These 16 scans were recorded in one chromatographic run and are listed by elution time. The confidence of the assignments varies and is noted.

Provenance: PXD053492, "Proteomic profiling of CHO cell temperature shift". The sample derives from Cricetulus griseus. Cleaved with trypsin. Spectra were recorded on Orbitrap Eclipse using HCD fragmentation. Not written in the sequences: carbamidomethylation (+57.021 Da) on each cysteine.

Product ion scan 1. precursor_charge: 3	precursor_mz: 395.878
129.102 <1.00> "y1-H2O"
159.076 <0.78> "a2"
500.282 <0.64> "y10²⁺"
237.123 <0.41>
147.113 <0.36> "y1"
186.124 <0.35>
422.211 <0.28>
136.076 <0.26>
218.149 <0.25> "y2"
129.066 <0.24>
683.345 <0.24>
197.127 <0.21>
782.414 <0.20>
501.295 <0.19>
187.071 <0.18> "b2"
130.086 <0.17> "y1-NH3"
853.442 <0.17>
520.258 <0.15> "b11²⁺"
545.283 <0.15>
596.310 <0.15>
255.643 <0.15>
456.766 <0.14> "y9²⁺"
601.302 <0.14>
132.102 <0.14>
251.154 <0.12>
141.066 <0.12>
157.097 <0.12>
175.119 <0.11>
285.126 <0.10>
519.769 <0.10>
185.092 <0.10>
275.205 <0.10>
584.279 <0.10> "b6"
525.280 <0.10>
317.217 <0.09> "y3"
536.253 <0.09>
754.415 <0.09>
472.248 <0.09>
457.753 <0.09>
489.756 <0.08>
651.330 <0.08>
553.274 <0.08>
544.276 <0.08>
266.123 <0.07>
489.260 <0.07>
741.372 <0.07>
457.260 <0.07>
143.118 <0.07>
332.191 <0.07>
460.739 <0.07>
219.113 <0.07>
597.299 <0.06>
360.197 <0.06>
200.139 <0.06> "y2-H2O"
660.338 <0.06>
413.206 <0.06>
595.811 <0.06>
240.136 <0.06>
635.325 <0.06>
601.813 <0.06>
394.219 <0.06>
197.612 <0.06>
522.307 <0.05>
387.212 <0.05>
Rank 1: DASGRPDAVVAK - 0.99
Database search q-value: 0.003
Order not fixed by the main ion series: D1-A2, G4-P6, D7-V9

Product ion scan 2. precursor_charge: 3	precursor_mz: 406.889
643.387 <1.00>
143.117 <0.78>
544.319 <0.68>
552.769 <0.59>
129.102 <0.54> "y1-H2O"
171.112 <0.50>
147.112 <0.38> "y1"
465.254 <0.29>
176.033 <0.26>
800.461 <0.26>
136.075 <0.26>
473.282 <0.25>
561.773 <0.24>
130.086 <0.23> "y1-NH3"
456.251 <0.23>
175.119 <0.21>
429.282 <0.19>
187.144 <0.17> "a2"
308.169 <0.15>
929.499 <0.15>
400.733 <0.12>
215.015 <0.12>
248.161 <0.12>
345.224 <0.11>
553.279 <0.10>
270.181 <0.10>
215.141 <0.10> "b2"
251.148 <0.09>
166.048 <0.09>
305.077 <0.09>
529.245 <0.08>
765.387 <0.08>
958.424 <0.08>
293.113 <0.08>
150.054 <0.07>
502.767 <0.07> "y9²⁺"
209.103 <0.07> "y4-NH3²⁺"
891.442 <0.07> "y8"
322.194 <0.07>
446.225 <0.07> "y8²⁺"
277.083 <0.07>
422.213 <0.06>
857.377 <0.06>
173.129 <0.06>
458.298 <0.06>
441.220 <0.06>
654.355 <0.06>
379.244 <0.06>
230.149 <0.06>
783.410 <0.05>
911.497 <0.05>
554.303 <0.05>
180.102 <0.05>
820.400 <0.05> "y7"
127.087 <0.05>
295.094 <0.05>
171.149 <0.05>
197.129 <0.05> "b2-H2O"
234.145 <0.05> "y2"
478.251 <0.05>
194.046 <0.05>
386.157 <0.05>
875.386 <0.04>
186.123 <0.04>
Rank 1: LTIAEKEAESK - 0.90
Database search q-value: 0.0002
Order not fixed by the main ion series: L1-T2, E5-E9

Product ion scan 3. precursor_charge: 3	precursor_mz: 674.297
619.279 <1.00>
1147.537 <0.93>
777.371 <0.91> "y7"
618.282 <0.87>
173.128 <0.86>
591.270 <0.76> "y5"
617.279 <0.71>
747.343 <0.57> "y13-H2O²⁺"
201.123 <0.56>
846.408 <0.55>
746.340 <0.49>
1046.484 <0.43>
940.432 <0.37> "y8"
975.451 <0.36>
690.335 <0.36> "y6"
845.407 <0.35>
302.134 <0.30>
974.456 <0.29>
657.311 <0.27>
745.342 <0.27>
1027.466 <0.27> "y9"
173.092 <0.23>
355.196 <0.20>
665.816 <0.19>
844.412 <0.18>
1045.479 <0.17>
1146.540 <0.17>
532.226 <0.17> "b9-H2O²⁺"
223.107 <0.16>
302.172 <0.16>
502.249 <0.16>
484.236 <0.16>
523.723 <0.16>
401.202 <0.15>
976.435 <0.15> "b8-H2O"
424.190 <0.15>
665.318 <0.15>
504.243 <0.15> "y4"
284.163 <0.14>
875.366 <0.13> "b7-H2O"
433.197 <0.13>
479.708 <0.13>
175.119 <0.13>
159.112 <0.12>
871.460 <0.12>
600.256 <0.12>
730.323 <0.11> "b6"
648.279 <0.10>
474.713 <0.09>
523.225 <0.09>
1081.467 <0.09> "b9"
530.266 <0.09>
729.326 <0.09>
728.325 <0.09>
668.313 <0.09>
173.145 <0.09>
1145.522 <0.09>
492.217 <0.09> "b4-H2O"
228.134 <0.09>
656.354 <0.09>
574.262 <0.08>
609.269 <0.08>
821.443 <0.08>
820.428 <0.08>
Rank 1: EDKHYGYTSYSVSNNEK - 0.90
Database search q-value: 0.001
Order not fixed by the main ion series: E1-G6, Y7-T8, N14-K17
Probable co-eluting peptide: TVTAEVQPQCGR (2+, m/z 673.33): y1 175.119, b2 201.123, b3 302.172, b5 502.249, y5 617.279, y6 745.342, y7 844.412

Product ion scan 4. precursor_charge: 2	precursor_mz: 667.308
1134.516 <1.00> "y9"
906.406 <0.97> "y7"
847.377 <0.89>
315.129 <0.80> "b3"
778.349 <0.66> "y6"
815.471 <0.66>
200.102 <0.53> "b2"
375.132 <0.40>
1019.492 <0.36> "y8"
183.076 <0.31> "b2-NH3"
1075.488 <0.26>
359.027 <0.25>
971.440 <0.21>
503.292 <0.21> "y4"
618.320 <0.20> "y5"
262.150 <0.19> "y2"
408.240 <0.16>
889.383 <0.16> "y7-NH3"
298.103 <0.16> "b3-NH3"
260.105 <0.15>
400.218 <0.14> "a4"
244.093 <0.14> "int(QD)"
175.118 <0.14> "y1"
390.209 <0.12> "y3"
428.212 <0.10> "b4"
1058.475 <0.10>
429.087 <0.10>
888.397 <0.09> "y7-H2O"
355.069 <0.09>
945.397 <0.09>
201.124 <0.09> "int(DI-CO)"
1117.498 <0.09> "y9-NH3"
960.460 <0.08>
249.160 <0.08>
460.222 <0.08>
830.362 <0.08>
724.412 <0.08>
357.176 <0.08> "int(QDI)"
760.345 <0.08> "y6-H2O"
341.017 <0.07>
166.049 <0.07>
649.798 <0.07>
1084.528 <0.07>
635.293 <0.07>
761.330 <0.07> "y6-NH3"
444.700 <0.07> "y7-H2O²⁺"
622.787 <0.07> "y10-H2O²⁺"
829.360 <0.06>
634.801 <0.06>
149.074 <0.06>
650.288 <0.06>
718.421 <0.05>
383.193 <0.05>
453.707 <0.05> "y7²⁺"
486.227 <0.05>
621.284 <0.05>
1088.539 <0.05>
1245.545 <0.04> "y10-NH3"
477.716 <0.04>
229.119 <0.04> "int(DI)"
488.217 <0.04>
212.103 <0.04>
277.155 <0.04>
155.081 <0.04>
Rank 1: AQDIQCDLQSR - 0.99
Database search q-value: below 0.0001
Order not fixed by the main ion series: A1-Q2
Probable co-eluting peptide: AASGTKEDPNLVPSITNKR (3+, m/z 666.69): y6 718.421, y7 815.471, b10 971.440, b11 1084.528

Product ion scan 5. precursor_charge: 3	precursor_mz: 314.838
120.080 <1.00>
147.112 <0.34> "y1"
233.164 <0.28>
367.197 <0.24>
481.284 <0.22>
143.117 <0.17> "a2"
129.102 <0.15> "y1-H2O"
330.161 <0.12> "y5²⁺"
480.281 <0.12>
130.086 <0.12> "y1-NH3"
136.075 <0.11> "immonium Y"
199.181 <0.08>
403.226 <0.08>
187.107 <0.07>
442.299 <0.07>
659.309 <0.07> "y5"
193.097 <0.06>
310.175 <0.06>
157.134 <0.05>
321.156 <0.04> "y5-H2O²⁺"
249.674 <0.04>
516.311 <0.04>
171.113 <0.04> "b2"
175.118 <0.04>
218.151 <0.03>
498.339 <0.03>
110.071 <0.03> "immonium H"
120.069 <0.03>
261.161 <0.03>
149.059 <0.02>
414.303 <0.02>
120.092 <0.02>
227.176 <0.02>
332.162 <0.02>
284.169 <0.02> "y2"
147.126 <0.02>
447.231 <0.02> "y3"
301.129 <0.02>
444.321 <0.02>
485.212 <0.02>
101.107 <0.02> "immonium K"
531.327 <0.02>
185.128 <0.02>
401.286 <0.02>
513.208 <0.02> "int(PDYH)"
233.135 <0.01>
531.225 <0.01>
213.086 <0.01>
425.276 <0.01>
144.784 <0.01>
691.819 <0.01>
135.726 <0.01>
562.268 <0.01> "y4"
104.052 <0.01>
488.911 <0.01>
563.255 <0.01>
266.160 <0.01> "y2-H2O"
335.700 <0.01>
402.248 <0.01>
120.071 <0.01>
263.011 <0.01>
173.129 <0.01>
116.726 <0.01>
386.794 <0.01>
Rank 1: LGLPDYHK - 0.99
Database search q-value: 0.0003
Order not fixed by the main ion series: L1-G2

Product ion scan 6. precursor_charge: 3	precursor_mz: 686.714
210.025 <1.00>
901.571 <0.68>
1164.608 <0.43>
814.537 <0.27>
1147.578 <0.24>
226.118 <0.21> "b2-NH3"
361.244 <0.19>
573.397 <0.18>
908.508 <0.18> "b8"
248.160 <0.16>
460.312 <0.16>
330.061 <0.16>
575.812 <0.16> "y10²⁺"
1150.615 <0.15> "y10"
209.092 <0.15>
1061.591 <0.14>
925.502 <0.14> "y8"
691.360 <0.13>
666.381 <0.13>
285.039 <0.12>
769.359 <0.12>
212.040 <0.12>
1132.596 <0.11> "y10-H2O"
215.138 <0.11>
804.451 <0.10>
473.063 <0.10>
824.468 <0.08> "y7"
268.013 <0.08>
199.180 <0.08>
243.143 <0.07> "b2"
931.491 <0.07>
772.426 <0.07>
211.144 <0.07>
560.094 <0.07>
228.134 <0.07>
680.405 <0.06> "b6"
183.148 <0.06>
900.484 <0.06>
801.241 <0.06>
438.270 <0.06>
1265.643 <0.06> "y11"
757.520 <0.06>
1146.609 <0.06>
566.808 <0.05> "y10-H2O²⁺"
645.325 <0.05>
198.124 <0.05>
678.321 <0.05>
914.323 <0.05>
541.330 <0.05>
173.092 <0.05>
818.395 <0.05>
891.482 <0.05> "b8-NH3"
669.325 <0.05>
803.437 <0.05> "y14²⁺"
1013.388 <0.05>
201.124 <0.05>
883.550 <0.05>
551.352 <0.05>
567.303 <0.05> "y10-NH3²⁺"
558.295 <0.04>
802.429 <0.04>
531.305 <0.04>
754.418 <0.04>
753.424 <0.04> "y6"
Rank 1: NKPIINIDPQTAELNHLK - 0.90
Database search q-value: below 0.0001
Order not fixed by the main ion series: N1-K2, P3-I4, I5-N6, P9-Q10, E13-K18

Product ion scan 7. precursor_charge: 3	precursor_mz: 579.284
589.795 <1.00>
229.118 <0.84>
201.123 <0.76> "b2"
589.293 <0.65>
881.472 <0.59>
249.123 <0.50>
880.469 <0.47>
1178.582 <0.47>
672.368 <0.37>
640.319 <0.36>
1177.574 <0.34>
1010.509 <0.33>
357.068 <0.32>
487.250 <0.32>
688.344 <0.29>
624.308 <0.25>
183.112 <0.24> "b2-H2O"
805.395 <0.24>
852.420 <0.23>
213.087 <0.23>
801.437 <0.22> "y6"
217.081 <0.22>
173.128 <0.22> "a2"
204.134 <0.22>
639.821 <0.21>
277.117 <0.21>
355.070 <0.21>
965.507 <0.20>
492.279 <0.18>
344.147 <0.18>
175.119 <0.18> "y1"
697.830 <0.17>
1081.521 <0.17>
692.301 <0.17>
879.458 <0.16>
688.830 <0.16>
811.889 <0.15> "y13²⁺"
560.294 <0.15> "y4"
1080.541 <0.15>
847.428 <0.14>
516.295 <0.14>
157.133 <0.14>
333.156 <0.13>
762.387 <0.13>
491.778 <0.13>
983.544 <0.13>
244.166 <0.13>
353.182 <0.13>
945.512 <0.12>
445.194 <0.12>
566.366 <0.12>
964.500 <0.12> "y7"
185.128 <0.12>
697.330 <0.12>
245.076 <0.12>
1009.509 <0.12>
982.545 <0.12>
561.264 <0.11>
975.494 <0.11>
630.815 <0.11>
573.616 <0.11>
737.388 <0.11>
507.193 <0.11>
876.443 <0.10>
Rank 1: LSNDDLNYLQTHFR - 0.95
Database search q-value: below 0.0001
Order not fixed by the main ion series: N3-N7, L9-Q10, T11-F13
Probable co-eluting peptide: LDIDTPDIDIHGPEGK (3+, m/z 578.95): y2 204.134, b2 229.118, y5 487.250, y6 624.308, y8 852.420, y9 965.507

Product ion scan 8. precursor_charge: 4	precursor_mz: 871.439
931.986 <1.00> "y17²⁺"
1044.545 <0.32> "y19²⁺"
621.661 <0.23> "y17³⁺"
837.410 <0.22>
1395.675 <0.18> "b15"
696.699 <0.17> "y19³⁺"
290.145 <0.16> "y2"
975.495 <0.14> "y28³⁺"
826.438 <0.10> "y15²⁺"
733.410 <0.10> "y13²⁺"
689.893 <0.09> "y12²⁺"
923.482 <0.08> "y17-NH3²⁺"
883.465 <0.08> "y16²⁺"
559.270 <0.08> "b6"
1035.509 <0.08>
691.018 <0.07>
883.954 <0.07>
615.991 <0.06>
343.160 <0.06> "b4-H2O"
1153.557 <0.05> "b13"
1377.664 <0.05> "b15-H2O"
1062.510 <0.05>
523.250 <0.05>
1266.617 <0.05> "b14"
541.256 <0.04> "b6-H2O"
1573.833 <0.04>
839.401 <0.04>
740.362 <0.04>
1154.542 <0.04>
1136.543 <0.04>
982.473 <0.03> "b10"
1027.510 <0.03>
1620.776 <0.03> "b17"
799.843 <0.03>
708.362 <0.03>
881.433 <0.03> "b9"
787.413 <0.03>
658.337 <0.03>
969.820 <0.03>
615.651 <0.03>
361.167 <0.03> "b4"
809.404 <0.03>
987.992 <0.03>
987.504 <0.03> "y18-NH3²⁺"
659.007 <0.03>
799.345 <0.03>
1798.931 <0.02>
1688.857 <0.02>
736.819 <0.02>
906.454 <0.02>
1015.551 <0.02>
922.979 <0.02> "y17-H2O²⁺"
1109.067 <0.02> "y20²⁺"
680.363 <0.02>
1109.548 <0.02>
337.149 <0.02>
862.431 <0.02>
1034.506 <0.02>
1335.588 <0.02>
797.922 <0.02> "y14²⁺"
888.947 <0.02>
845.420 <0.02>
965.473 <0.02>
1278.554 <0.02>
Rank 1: TASTPTPPQTGGGLEPQPNGESPQVAVIIRPDDR - 0.90
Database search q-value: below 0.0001
Order not fixed by the main ion series: T1-T4, P5-T6, P7-Q9, P16-Q17, P23-D32, D33-R34

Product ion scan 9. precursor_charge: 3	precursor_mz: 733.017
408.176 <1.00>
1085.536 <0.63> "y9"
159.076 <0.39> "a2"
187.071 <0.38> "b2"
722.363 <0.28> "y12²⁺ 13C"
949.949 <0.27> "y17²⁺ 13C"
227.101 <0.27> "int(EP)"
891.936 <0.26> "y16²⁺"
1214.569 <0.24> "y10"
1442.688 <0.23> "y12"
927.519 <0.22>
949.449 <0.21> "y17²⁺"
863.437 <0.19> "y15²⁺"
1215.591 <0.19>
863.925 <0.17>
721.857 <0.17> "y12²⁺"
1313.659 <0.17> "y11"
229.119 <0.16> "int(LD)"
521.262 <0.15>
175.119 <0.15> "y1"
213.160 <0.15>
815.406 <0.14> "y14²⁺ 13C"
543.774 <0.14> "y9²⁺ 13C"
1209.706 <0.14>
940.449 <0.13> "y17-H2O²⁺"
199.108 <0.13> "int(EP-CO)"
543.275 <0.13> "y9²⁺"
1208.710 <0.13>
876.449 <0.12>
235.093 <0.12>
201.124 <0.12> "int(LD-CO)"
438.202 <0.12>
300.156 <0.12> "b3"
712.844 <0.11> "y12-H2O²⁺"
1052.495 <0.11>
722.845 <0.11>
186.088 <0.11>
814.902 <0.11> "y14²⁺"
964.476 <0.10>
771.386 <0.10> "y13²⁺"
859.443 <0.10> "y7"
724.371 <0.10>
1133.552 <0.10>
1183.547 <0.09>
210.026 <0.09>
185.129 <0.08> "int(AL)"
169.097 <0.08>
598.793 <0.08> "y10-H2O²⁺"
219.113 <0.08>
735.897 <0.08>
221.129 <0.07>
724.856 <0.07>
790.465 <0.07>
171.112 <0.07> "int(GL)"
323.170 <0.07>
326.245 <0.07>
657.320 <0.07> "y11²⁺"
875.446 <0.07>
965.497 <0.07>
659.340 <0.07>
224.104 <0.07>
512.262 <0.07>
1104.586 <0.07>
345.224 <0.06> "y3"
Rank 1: DALDGPSVEVEPEHTFEGLR - 0.99
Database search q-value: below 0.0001
Order not fixed by the main ion series: D1-A2, P12-E13, H14-E17, G18-L19

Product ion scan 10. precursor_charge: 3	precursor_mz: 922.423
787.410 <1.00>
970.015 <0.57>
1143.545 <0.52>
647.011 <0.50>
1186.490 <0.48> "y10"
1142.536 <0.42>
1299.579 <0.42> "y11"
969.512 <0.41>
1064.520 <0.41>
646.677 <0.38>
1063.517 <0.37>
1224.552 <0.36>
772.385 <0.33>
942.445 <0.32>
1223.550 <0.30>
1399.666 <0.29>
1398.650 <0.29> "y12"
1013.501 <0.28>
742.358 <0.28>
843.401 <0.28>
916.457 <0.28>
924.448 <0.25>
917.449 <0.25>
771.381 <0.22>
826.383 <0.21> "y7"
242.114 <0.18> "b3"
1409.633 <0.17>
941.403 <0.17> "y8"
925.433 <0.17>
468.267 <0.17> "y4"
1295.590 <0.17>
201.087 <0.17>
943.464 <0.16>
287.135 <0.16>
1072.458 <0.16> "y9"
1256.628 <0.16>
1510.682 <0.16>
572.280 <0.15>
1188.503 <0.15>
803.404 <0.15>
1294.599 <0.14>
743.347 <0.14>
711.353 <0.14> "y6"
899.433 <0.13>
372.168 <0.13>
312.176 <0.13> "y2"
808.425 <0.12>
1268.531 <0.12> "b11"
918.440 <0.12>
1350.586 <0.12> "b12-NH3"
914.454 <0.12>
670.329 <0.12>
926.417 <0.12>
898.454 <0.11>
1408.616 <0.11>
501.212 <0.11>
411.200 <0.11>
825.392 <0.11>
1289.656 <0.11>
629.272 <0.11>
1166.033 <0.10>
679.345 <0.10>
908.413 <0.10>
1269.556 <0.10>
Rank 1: GPSYEDLYTQNVVINMDDQDGVHR - 0.90
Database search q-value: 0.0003
Order not fixed by the main ion series: G1-S3, Y4-N11, Q19-D20, G21-V22, H23-R24
Probable co-eluting peptide: AYHEQLTVAEITNACFEPANQMVK (3+, m/z 922.10): b3 372.168, b4 501.212, b5 629.272, y7 787.410, b7 843.401, y8 916.457, b9 1013.501, y9 1063.517, y10 1223.550, y11 1294.599

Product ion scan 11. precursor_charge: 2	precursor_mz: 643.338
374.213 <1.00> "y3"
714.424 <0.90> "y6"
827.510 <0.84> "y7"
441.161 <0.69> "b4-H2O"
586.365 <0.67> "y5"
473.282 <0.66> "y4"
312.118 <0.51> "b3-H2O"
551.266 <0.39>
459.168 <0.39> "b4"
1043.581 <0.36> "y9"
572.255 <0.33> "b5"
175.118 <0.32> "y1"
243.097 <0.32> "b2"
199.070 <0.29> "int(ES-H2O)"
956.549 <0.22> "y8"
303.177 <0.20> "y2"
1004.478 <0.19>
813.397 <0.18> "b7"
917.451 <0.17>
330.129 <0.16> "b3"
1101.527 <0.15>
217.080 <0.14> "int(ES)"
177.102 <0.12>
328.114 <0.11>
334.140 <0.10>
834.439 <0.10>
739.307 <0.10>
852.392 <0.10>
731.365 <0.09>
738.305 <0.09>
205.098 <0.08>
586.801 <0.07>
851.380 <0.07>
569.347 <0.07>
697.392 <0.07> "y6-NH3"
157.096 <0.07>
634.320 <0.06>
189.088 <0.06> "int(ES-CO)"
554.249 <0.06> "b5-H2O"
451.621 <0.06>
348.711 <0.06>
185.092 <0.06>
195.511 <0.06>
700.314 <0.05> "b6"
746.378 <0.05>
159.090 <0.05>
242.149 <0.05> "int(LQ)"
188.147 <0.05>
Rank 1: (+42.01)-AESELQLVAQR - 0.99
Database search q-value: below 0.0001
Order not fixed by the main ion series: A1-E2

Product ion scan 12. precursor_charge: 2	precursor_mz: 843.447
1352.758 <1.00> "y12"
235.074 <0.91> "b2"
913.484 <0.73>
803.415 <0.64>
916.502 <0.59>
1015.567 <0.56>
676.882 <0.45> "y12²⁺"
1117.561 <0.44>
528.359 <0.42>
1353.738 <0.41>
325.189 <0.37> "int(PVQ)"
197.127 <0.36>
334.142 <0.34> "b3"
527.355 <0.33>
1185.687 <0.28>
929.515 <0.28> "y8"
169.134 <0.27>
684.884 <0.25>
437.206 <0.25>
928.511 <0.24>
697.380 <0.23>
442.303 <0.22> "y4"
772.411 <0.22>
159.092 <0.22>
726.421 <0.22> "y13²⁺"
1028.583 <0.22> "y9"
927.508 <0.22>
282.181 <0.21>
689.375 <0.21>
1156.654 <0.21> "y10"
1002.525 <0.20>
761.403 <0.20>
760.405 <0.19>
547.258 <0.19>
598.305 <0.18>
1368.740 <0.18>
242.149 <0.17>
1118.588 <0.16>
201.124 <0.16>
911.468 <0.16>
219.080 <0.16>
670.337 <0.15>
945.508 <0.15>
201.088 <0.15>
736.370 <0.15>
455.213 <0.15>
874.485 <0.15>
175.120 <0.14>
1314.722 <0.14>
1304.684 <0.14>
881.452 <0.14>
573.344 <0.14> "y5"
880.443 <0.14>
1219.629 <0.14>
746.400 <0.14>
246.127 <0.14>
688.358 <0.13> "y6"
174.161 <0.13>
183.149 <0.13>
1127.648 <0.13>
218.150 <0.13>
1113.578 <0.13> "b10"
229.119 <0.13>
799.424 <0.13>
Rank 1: SM(+15.99)VPVQVQLDMPVVK - 0.99
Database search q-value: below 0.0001
Order not fixed by the main ion series: S1-M2, P4-V5, Q8-L9, P12-K15

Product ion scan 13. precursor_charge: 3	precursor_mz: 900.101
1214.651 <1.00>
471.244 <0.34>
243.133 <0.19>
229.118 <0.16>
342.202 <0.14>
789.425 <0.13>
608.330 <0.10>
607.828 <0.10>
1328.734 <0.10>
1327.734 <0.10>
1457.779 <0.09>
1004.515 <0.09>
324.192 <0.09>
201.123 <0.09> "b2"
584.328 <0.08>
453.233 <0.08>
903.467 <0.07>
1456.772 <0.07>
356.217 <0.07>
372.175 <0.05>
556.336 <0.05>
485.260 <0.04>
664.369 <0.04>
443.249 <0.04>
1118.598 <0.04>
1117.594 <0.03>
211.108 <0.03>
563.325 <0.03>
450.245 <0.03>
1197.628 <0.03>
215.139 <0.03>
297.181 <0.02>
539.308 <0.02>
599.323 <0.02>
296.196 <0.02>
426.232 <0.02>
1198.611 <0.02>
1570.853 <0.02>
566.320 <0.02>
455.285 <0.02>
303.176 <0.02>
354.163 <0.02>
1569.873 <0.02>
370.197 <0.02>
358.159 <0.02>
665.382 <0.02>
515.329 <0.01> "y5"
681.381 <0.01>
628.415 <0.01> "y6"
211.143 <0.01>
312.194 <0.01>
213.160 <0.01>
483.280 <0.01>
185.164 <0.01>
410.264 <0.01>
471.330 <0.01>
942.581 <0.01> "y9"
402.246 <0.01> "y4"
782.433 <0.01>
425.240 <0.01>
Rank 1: VTAQSTNSEETM(+15.99)QGEFNTVLLAVGR - 0.60; else something else - 0.40
Probable co-eluting peptide: EVIELPLTNPELFQR (2+, m/z 899.49): b2 229.118, y2 303.176, b3 342.202, y3 450.245, b4 471.244, b5 584.328, b6 681.381, y6 789.425, y7 903.467, y8 1004.515, y9 1117.594, y10 1214.651, y11 1327.734, y12 1456.772, y13 1569.873

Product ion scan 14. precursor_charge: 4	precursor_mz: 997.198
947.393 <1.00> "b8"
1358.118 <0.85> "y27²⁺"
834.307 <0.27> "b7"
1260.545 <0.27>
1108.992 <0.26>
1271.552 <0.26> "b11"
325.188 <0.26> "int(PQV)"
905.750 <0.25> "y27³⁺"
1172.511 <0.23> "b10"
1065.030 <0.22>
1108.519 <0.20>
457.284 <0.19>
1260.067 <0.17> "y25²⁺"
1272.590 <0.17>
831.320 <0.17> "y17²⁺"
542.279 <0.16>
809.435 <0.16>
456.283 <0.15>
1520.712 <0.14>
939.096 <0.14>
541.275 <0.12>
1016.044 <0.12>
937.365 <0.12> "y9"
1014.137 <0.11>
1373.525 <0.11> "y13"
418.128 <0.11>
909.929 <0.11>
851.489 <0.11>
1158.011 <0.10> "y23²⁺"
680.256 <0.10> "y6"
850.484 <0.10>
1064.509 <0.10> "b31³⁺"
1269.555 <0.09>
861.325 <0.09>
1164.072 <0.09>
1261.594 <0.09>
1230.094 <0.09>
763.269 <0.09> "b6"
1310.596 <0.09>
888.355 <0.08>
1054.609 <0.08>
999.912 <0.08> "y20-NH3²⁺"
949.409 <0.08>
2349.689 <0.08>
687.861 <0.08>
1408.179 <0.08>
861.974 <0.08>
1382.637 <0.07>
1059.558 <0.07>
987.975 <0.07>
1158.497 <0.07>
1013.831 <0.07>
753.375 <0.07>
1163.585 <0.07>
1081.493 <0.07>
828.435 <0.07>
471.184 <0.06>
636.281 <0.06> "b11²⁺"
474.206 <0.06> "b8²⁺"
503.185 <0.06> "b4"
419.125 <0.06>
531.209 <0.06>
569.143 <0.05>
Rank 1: HSDYMEALPQVPVGFVEAQLLGSGSPSHDAADCGGCAR - 0.90
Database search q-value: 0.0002
Order not fixed by the main ion series: H1-Y4, M5-E6, P9-Q10, P12-V13, G14-F15, V16-L21, G22-S25, P26-D29, C33-R38

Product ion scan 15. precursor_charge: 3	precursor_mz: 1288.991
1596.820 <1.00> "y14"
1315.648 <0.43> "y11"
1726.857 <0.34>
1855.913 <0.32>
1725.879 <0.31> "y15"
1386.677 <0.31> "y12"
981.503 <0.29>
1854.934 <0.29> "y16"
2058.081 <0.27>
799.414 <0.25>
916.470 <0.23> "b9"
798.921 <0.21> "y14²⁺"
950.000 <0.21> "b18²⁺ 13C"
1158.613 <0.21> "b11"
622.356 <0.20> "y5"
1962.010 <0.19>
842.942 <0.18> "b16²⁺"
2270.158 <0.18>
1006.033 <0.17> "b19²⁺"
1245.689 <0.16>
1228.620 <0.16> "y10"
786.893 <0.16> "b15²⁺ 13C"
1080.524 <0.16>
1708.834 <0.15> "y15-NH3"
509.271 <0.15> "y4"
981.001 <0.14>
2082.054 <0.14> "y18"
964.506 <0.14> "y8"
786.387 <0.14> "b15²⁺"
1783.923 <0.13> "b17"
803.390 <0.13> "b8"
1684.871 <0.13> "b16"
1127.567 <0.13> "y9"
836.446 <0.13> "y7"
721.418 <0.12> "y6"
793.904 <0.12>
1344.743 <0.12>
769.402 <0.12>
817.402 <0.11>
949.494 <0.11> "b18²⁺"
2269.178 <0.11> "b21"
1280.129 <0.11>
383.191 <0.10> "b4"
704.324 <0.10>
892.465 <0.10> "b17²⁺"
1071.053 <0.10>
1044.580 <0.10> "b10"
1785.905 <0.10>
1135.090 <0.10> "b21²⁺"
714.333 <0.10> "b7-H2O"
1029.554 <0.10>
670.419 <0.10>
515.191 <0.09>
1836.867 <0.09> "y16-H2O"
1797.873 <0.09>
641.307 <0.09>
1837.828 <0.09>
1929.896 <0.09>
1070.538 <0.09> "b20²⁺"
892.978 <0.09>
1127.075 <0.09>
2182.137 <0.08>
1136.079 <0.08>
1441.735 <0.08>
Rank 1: VPADTFTALKNPNAMLVNLEEPLASTYQDVLYQAK - 0.99
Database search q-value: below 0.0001
Order not fixed by the main ion series: V1-D4, T5-A8, P12-M15, P22-L23, Y32-K35

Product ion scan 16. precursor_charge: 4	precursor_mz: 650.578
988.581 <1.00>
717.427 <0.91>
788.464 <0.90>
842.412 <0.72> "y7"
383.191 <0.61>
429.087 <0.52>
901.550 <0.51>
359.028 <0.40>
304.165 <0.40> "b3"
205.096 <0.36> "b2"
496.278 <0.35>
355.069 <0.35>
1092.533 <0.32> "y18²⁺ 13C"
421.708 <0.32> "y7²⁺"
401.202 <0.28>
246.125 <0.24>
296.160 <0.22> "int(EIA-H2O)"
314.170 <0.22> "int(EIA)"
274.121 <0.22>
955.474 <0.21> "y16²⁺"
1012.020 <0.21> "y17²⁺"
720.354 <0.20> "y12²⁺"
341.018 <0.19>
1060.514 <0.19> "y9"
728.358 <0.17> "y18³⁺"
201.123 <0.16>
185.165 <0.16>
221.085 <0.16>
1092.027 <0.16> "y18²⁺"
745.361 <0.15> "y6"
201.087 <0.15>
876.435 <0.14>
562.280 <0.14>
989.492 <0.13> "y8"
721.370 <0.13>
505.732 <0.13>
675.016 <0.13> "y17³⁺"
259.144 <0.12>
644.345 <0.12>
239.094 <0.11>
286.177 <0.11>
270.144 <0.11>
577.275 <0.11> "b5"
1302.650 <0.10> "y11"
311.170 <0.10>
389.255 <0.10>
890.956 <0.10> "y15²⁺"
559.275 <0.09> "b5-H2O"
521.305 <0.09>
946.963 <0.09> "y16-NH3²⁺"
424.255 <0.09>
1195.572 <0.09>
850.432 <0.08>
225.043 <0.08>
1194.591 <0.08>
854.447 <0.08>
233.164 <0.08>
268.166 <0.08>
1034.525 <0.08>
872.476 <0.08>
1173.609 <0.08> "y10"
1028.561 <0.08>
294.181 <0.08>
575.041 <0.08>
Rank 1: FGVICLEDLIHEIAFPGEHFQK - 0.99
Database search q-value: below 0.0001
Order not fixed by the main ion series: F1-G2, D8-I10, G17-K22